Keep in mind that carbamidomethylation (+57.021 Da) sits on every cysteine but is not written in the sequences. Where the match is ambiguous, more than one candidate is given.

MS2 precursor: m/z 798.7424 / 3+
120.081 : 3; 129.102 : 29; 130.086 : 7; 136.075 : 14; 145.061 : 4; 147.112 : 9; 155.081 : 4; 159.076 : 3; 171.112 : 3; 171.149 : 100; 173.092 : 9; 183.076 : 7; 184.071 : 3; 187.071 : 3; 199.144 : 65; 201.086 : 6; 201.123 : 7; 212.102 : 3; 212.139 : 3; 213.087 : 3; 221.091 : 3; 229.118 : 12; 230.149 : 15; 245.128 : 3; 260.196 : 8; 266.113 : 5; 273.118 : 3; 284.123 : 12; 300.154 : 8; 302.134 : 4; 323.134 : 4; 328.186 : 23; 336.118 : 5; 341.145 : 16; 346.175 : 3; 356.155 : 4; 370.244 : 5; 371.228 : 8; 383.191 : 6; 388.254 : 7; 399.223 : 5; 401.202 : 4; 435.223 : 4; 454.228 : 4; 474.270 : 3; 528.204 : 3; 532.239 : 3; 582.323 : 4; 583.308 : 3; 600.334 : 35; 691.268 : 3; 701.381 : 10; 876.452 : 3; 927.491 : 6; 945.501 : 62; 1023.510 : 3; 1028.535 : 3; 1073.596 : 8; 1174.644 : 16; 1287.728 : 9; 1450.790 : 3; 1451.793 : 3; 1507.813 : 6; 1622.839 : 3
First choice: VVEATGSGAN(+0.98)GYITKPFTPDQLK
Posterior probability: 0.98
Formula: C107H168N26O36
Precursor mass error: -2.5 ppm
From protein: Chemotaxis protein CheY-like protein (cheY, Q1PXM5)
Protein positions: 92-114
Neutral mass: 2393.205 Da
Order not shown by the fragments: T5-A9, P16-F17, P19-D20
Fragment assignments:
171.149 a2
199.144 b2
945.501 y8
600.334 y5
129.102 y1-H2O
328.186 b3
341.145 internal PDQ
1174.644 y10
230.149 internal TK
136.075 immonium Y
229.118 internal VE
284.123 internal EAT-H2O
701.381 y6
173.092 internal AT
1287.728 y11
147.112 y1
1073.596 y9
300.154 internal VEA
371.228 y3-NH3
260.196 y2
388.254 y3
201.123 internal VE-CO
183.076 internal EA-H2O
130.086 y1-NH3
201.086 internal EA
927.491 y8-H2O
1507.813 y13
336.118 internal N(+0.98)GY
399.223 b4
370.244 y3-H2O
155.081 internal AT-H2O
454.228 internal PDQL
302.134 internal EAT
582.323 y5-H2O
401.202 internal VEAT
145.061 internal GS
435.223 internal GYIT
1622.839 y14
346.175 internal PFT
120.081 immonium F
187.071 internal AN(+0.98)
159.076 internal TG
1451.793 y12 isotope
221.091 internal GY
474.270 internal TKPF
583.308 y5-NH3
1450.790 y12
212.139 internal TK-H2O
273.118 internal GSGA
213.087 internal PD
245.128 internal PF

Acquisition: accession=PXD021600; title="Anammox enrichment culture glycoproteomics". Organisms in this study: Candidatus Kuenenia stuttgartensis and Candidatus Brocadia sapporoensis. The sample: material: enrichment culture biomass. The protease here was trypsin. MS/MS on Q Exactive, fragmentation by HCD.